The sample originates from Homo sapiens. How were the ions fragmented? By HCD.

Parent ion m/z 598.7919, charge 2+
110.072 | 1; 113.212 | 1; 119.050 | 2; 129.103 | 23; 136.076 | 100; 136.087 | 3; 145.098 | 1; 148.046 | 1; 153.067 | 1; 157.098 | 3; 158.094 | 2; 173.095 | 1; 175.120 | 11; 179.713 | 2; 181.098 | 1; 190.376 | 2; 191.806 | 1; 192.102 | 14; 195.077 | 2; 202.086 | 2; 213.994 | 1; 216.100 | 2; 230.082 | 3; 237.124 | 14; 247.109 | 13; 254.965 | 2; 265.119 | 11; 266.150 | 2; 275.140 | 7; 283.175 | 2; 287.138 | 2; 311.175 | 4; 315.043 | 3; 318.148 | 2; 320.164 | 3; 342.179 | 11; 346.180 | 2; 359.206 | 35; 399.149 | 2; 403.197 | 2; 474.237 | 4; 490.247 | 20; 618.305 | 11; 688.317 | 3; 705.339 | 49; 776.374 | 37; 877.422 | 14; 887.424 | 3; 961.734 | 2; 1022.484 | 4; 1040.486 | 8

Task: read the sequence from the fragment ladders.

The precursor has m/z 598.7919 and charge 2+, which gives a neutral mass of 1195.569 Da.

Reading the y ions from the C-terminus, with water plus a proton (19.018) as the start:
y1 175.120: +156.102 = R
y3 359.206: +184.086 = a gap (could be P + S, in either order)
y4 490.247: +131.041 = M
y5 618.305: +128.058 = Q
y6 705.339: +87.034 = S
y7 776.374: +71.035 = A
y8 877.422: +101.048 = T
y9 1040.486: +163.064 = Y
Subtract the last y ion from the whole peptide (MH+): 156.09 = a gap (could be R, or G + V, in either order)

b fragments, read from the N-terminus, starting with one proton (1.007):
b ion 157.098: +156.091 = a gap (could be R, or G + V, in either order)
b ion 320.164: +163.066 = Y

These singly charged ions give only part of the sequence: [gap 156.091]YTASQM[gap 184.086]R.

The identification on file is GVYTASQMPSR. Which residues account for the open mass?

156.091: GV, 156.090 by calculation
184.086: PS, 184.085 by calculation
The whole peptide comes to 1195.566 Da, against 1195.569 measured.

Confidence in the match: very high, 99%
Peak assignments:
- y1, 175.120
- y3, 359.206
- y4, 490.247
- y5, 618.305
- y6, 705.339
- y7, 776.374
- y8, 877.422
- y9, 1040.486
- b2, 157.098
- b3, 320.164
- y1-NH3, 158.094
- y3-NH3, 342.179
- y6-NH3, 688.317
- y9-H2O, 1022.484
- b4-H2O, 403.197
- b5-H2O, 474.237
- a2, 129.103
- internal-TA-CO, 145.098
- internal-TA, 173.095
- internal-SQ, 216.100
- internal-YT-CO, 237.124
- internal-YT-H2O, 247.109
- internal-YT, 265.119
- internal-ASQ, 287.138
- imm(Y), 136.076